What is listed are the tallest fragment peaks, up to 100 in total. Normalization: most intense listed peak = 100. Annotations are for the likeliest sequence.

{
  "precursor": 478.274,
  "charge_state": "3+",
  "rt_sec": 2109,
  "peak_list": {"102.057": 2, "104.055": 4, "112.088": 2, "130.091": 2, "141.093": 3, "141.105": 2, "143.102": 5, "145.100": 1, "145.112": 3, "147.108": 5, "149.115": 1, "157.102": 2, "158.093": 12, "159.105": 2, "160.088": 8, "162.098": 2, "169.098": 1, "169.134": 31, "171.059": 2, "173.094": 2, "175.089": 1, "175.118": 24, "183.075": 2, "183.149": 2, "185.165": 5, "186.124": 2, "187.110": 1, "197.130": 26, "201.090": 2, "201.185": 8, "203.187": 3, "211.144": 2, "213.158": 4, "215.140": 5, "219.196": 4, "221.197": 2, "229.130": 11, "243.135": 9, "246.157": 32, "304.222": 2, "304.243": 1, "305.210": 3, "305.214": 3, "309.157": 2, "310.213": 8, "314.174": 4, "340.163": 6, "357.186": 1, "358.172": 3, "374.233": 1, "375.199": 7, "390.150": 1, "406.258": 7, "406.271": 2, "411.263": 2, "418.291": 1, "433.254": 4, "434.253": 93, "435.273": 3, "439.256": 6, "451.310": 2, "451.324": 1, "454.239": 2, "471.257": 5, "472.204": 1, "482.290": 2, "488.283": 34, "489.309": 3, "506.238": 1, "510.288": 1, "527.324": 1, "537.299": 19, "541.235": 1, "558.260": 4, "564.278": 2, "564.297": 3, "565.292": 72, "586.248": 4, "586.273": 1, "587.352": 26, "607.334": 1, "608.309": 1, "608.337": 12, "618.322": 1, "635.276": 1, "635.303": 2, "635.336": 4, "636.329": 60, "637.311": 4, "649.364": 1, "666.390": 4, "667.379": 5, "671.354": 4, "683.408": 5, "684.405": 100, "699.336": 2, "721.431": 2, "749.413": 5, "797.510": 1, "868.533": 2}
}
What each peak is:
y1 +R: 175.118
y2 +A: 246.157
y3 +E: 375.199
y4 +L: 488.283
y5 +V: 587.352
y6 +P: 684.405
y8 +AI: 868.533
b1 +(itraq8)-E: 434.253
b2 +M: 565.292
b3 +A: 636.329
b4 +I: 749.413
y1-17: 158.093
y2-17: 229.130
y3-18: 357.186
y3-17: 358.172
y4-17: 471.257
y6-18: 666.390
y6-17: 667.379
b3-18: 618.322
a1: 406.258
a2: 537.299
a3: 608.337
internal PV-28: 169.134
internal IP-28: 183.149
internal VL-28: 185.165
internal PV: 197.130
internal IP: 211.144
internal VL: 213.158
internal LE-28: 215.140
internal LE: 243.135
internal IPV: 310.213
internal PVLE: 439.256
imm M: 104.055
imm R-17: 112.088
tag ion: 305.214
Top hit: (itraq8)-EMAIPVLEAR [near certain]
PTMs: an iTRAQ 8-plex tag on the N-terminus | Explained intensity: 80% | Bond coverage: 9 of 9 | Protein match: Delta-1-pyrroline-5-carboxylate synthase (Aldh18a1, Q9Z110) | Location: 150-159 | Species: Mus musculus

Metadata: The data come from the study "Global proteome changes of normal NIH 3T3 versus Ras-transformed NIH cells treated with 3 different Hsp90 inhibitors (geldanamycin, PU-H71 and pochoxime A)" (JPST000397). Taxonomy: Mus musculus. Sample details: material: cultured fibroblast cells; time: 24 h treatment; medium: DMEM with 10% fetal bovine serum; mixed in run: normal NIH-3T3 and Ras-transformed NIH-3T3 cells treated with vehicle (DMSO), geldanamycin, PU-H71 or pochoxime A. Proteins were digested with trypsin. The instrument in this experiment was TripleTOF 5600.